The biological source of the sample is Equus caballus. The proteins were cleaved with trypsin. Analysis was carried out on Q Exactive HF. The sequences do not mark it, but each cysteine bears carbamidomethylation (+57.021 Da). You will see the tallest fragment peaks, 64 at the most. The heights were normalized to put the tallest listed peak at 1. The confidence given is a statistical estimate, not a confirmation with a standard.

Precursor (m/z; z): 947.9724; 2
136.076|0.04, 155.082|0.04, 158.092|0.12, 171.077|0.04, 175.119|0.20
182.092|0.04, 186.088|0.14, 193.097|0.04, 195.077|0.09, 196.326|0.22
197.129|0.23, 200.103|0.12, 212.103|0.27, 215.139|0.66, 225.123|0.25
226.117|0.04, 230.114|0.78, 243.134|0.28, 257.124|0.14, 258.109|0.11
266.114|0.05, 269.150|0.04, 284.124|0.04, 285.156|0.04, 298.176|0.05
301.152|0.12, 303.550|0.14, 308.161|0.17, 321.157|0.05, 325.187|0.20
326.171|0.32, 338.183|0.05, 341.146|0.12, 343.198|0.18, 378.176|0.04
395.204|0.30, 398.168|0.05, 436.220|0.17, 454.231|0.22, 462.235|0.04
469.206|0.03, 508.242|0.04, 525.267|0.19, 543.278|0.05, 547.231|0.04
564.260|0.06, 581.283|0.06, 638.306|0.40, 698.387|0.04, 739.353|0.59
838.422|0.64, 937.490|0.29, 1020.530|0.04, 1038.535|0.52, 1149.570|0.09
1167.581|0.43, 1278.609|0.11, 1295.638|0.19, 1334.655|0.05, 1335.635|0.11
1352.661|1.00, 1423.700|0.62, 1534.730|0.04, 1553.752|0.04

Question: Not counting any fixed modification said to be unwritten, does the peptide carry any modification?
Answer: No, none.

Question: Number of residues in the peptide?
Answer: Length: 17 residues.

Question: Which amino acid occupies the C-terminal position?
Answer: R (arginine).

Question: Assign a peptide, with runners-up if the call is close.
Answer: ELTQAGQETVVTGWGYR - confident

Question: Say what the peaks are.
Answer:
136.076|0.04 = immonium Y, 155.082|0.04 = ?, 158.092|0.12 = y1-NH3, 171.077|0.04 = ?, 175.119|0.20 = y1
182.092|0.04 = ?, 186.088|0.14 = int(GQ), 193.097|0.04 = ?, 195.077|0.09 = ?, 196.326|0.22 = ?
197.129|0.23 = ?, 200.103|0.12 = int(QA), 212.103|0.27 = int(TQ-H2O), 215.139|0.66 = a2, 225.123|0.25 = b2-H2O
226.117|0.04 = ?, 230.114|0.78 = int(TQ), 243.134|0.28 = b2, 257.124|0.14 = int(QAG), 258.109|0.11 = int(QE)
266.114|0.05 = ?, 269.150|0.04 = ?, 284.124|0.04 = ?, 285.156|0.04 = ?, 298.176|0.05 = ?
301.152|0.12 = int(TQA), 303.550|0.14 = ?, 308.161|0.17 = ?, 321.157|0.05 = y2-NH3, 325.187|0.20 = int(LTQ-H2O)
326.171|0.32 = b3-H2O, 338.183|0.05 = y2, 341.146|0.12 = ?, 343.198|0.18 = int(LTQ), 378.176|0.04 = y3-NH3
395.204|0.30 = y3, 398.168|0.05 = ?, 436.220|0.17 = ?, 454.231|0.22 = b4-H2O, 462.235|0.04 = ?
469.206|0.03 = ?, 508.242|0.04 = ?, 525.267|0.19 = b5-H2O, 543.278|0.05 = b5, 547.231|0.04 = ?
564.260|0.06 = y4-NH3, 581.283|0.06 = y4, 638.306|0.40 = y5, 698.387|0.04 = ?, 739.353|0.59 = y6
838.422|0.64 = y7, 937.490|0.29 = y8, 1020.530|0.04 = y9-H2O, 1038.535|0.52 = y9, 1149.570|0.09 = y10-H2O
1167.581|0.43 = y10, 1278.609|0.11 = y11-NH3, 1295.638|0.19 = y11, 1334.655|0.05 = y12-H2O, 1335.635|0.11 = y12-NH3
1352.661|1.00 = y12, 1423.700|0.62 = y13, 1534.730|0.04 = y14-NH3, 1553.752|0.04 = ?

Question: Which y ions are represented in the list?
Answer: y1, y2, y3, y4, y5, y6, y7, y8, y9, y10, y11, y12 and y13.

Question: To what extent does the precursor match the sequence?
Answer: From the calculated m/z, 947.9683, an error of +4.3 ppm follows.

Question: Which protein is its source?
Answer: Vitamin K-dependent protein C (PROC, Q28380), residues 56 to 72.

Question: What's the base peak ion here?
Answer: The signal at m/z 1352.661 is annotated y12: the last 12 residues (GQETVVTGWGYR), charge 1+.